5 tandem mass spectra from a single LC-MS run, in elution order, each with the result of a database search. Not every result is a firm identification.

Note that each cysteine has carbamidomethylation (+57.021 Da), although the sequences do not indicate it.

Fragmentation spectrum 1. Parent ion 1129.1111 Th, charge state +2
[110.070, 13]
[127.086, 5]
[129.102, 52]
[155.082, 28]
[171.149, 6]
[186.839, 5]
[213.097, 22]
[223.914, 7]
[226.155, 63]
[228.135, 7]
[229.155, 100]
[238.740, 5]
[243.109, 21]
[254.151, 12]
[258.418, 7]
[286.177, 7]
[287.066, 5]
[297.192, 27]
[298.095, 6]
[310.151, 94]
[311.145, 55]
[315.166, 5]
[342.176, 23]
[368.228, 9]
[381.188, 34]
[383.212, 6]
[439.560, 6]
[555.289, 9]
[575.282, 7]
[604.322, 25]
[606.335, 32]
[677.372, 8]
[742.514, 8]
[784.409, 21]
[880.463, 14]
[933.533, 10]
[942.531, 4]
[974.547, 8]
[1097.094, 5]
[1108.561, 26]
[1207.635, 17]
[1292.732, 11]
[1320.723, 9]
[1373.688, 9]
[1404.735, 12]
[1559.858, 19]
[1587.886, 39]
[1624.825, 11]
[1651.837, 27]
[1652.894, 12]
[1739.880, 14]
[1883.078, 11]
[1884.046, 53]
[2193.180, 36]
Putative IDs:
- NQVVPRADLDVIM[Oxidation]IAPKAPGH [confident, 99%]
Precursor mass error: +1.2 ppm | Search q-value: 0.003 | Protein: Ketol-acid reductoisomerase (NADP(+)) (ilvC, Q9HVA2) | Residues: 114-134 | Taxon: Pseudomonas aeruginosa | Order not shown by the fragments: N1-Q2, V4-D8, L9-D10, M13-I14, P16-K17, G20-H21
Peak assignments:
y2 213.097
y3 310.151
y4 381.188
y6 606.335
y7 677.372
b2 243.109
b3 342.176
b8 880.463
b10 1108.561
b11 1207.635
b11 2+ 604.322
b12 1320.723
b18 2+ 974.547
b15-CH4SO 1587.886
a12 1292.732
int APK 297.192
int APKA 368.228
Imm-H 110.070

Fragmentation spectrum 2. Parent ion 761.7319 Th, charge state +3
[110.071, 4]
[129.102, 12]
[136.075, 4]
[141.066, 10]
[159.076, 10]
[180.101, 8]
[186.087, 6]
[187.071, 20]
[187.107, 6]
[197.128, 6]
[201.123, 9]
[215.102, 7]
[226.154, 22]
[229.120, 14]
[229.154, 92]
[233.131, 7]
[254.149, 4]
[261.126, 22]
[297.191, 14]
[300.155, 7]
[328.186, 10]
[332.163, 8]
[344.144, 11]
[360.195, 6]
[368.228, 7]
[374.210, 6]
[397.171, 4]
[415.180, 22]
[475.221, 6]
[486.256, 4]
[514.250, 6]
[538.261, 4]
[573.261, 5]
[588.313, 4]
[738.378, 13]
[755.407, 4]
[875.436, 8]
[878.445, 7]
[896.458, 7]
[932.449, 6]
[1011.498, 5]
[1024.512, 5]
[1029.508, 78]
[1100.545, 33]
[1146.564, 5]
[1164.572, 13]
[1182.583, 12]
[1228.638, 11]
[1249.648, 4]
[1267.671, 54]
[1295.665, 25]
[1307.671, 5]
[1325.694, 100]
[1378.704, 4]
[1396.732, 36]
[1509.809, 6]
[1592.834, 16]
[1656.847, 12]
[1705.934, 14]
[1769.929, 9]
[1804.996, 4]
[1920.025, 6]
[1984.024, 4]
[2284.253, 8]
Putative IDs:
- ADLDVIM[Oxidation]IAPKAPGHTVRSEF [confident, 99%]
Precursor mass error: +0.4 ppm | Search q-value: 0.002 | Protein: Ketol-acid reductoisomerase (NADP(+)) (ilvC, Q9HVA2) | Residues: 120-140 | Taxon: Pseudomonas aeruginosa | Order not shown by the fragments: A1-D2, T16-V17, R18-F21
Peak assignments:
y4 538.261
y6 738.378
y7 875.436
y8 932.449
y9 1029.508
y10 1100.545
y11 1228.638
y12 1325.694
y13 1396.732
y14 1509.809
y14 2+ 755.407
y15 1656.847
y16 1769.929
y18 1984.024
b2 187.071
b3 300.155
b4 415.180
b5 514.250
y9-H2O 1011.498
y12-H2O 1307.671
y16-CH4SO 1705.934
y17-CH4SO 1804.996
y18-CH4SO 1920.025
b4-H2O 397.171
a2 159.076
a5 486.256
int DV-CO 187.107
int TV 201.123
int DV 215.102
int PK 226.154
int DL 229.120
int IM[Oxidation]-CO 233.131
int IM[Oxidation] 261.126
int APK 297.191
int LDV 328.186
int M[Oxidation]IA 332.163
int DLD 344.144
int VIM[Oxidation] 360.195
int APKA 368.228
int IM[Oxidation]I 374.210
int DVIM[Oxidation] 475.221
Imm-H 110.071

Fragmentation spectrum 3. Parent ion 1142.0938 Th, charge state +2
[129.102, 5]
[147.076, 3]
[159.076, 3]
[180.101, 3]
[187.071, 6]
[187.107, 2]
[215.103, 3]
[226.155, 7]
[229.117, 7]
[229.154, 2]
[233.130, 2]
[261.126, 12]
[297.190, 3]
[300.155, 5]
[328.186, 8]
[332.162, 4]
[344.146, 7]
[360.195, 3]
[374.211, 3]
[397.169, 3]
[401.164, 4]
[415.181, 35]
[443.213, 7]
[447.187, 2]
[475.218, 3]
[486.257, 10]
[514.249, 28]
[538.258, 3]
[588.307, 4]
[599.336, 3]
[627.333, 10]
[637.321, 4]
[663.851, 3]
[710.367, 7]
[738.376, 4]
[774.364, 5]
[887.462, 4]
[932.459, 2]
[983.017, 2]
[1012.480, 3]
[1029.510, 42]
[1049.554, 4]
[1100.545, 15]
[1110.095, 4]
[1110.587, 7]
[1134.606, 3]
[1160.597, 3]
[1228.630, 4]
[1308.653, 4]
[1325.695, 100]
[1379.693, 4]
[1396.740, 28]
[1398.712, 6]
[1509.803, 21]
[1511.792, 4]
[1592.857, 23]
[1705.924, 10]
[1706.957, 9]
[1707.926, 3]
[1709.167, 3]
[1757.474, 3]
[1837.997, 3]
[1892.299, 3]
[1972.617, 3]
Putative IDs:
- ADLDVIM[Oxidation]IAPKAPGHTVRSEF [confident, 99%]
Precursor mass error: +0.1 ppm | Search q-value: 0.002 | Protein: Ketol-acid reductoisomerase (NADP(+)) (ilvC, Q9HVA2) | Residues: 120-140 | Taxon: Pseudomonas aeruginosa | Order not shown by the fragments: A1-D2, G14-H15, R18-F21
Peak assignments:
y4 538.258
y5 637.321
y6 738.376
y8 932.459
y9 1029.510
y10 1100.545
y11 1228.630
y12 1325.695
y13 1396.740
y14 1509.803
b2 187.071
b3 300.155
b4 415.181
b5 514.249
b6 627.333
b7 774.364
b8 887.462
y9-NH3 1012.480
y12-NH3 1308.653
y13-NH3 1379.693
y15-CH4SO 1592.857
y16-CH4SO 1705.924
b4-H2O 397.169
b7-CH4SO 710.367
a2 159.076
a5 486.257
a6 599.336
prec-CH4SO 2+ 1110.095
int DV-CO 187.107
int DV 215.103
int PK 226.155
int DL 229.117
int IM[Oxidation]-CO 233.130
int IM[Oxidation] 261.126
int APK 297.190
int LDV 328.186
int M[Oxidation]IA 332.162
int DLD 344.146
int VIM[Oxidation] 360.195
int IM[Oxidation]I 374.211
int DLDV 443.213
int DVIM[Oxidation] 475.218

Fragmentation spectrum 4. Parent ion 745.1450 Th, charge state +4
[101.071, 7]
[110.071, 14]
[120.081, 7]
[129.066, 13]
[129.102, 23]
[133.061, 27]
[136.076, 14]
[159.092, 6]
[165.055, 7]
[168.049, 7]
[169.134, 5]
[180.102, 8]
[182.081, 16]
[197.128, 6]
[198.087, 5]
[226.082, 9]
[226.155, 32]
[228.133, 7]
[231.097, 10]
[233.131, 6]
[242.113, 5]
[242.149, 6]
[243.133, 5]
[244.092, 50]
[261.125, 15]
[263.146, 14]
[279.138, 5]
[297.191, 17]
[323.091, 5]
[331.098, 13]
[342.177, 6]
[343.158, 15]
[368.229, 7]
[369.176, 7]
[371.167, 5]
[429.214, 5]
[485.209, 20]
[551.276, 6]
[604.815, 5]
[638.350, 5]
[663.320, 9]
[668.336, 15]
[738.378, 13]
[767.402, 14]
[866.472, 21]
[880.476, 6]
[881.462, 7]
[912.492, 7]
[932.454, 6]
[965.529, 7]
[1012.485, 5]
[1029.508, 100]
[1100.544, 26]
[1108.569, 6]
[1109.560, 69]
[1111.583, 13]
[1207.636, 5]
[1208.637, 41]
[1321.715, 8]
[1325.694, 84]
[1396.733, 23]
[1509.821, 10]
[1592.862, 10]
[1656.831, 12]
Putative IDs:
- N[Deamidated]QVVPRADLDVIM[Oxidation]IAPKAPGHTVRSEF [likely, 75%]
- NQ[Deamidated]VVPRADLDVIM[Oxidation]IAPKAPGHTVRSEF [unlikely, 20%]
Protein: Ketol-acid reductoisomerase (NADP(+)) (ilvC, Q9HVA2) | Residues: 114-140 | Taxon: Pseudomonas aeruginosa
Peak assignments (top candidate):
y6 738.378
y8 932.454
y9 1029.508
y10 1100.544
y12 1325.694
y13 1396.733
y14 1509.821
y15 1656.831
b2 244.092
b3 343.158
b8 881.462
b10 1109.560
b11 1208.637
b11 2+ 604.815
b12 1321.715
y4-NH3 2+ 261.125
y7-H2O 2+ 429.214
y9-NH3 1012.485
y15-CH4SO 1592.862
b2-H2O 226.082
b16-H2O 2+ 866.472
b21-H2O 2+ 1111.583
int VP-CO 169.134
int VP 197.128
int PK 226.155
int QV 228.133
int APK 297.191
int APKA 368.229
int PRADLD 668.336
Imm-Q 101.071
Imm-H 110.071
Imm-F 120.081

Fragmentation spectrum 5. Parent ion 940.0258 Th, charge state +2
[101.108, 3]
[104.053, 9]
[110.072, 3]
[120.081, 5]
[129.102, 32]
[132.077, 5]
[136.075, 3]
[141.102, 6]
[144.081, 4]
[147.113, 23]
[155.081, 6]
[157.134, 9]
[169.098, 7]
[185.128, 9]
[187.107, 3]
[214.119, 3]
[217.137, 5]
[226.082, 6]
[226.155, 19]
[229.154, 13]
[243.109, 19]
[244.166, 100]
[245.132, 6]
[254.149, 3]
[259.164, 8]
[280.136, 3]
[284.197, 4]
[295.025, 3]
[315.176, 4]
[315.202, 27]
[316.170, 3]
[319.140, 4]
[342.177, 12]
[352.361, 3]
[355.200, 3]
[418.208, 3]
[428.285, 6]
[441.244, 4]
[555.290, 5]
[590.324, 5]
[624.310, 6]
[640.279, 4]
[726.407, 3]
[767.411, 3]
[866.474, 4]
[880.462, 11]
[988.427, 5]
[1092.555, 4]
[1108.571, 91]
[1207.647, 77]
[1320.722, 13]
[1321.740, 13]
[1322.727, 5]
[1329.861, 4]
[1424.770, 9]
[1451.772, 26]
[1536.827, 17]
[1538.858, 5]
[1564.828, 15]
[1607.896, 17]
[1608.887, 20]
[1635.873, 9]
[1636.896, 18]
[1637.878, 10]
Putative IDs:
- NQVVPRADLDVIMIAPK [confident, 99%]
Precursor mass error: -1.4 ppm | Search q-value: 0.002 | Protein: Ketol-acid reductoisomerase (NADP(+)) (ilvC, Q9HVA2) | Residues: 114-130 | Taxon: Pseudomonas aeruginosa | Order not shown by the fragments: N1-Q2, P5-D8, L9-D10
Peak assignments:
y1 147.113
y2 244.166
y3 315.202
y4 428.285
b2 243.109
b3 342.177
b4 441.244
b8 880.462
b10 1108.571
b11 1207.647
b12 1320.722
b13 1451.772
b14 1564.828
b15 1635.873
y1-H2O 129.102
y2-H2O 226.155
b2-NH3 226.082
a15 1607.896
int AP-CO 141.102
int IA-CO 157.134
int AP 169.098
int IA 185.128
int IM-CO 217.137
int IM 245.132
int MIA 316.170
Imm-K 101.108
Imm-M 104.053
a15 isotope 1608.887

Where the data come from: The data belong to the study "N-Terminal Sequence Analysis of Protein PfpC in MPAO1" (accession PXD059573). The sample is from Pseudomonas aeruginosa PAO1. Gel band destained, reduced with DTT, alkylated with iodoacetamide, digested in-gel with trypsin, chymotrypsin or Glu-C, peptides extracted with acetonitrile and formic acid; LC-MS/MS on Q Exactive HF. Sample conditions: strain: MPAO1; extract: in-gel protease digest. Protein cleavage by chymotrypsin. Mass spectrometer: Q Exactive HF.